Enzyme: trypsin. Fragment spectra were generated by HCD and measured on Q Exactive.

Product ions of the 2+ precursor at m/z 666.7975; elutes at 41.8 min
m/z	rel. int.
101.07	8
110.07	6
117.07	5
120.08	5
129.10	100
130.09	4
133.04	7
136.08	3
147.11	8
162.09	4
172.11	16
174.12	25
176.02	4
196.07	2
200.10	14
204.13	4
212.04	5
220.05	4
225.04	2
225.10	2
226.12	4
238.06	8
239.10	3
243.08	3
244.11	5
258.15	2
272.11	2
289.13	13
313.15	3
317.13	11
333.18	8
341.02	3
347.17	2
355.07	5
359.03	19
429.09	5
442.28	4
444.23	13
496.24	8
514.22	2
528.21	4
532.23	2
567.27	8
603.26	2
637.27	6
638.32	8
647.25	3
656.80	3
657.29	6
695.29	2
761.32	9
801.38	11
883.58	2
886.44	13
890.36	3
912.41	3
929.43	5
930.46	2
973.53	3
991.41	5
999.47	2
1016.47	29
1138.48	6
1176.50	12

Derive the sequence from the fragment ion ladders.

Given a precursor m/z of 666.7975 and a charge of 2+, the neutral mass equals 1331.580 Da.

The y series is read from the C-terminus and starts from water plus a proton (19.018):
y1 147.11: +128.09 = K
y(n) 333.18: +186.07 = a gap, perhaps W, or A + D, or E + G
y(n) 496.24: +163.06 = Y
y(n) 567.27: +71.03 = A
y(n) 638.32: +71.05 = A
y(n) 801.38: +163.06 = Y
y(n) 929.43: +128.05 = Q
y(n) 1016.47: +87.04 = S
y(n) 1176.50: +160.03 = C(+57.02)
Interval from the last y ion to the full peptide (MH+): 156.09 = V with the terminal +57.02

The steps fix [+57.0215]-VC[+57.0215]SQYAAY[186.07]K, where a mass stands for residues that they leave open.

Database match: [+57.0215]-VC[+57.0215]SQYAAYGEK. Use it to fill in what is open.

Gap 186.07 -> GE (186.064)
Total: 1331.582 Da calculated, 1331.580 Da from the precursor.

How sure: 90%
Fragment matches: 101.07 [Imm-Q], 129.10 [a1+], 130.09 [y1-NH3+], 133.04 [Imm-C(cam)], 136.08 [Imm-Y], 147.11 [y1+], 258.15 [y2-H2O+], 289.13 [a2+], 317.13 [b2+], 333.18 [y3+], 496.24 [y4+], 567.27 [y5+], 638.32 [y6+], 801.38 [y7+], 912.41 [y8-NH3+], 929.43 [y8+], 1016.47 [y9+], 1176.50 [y10+]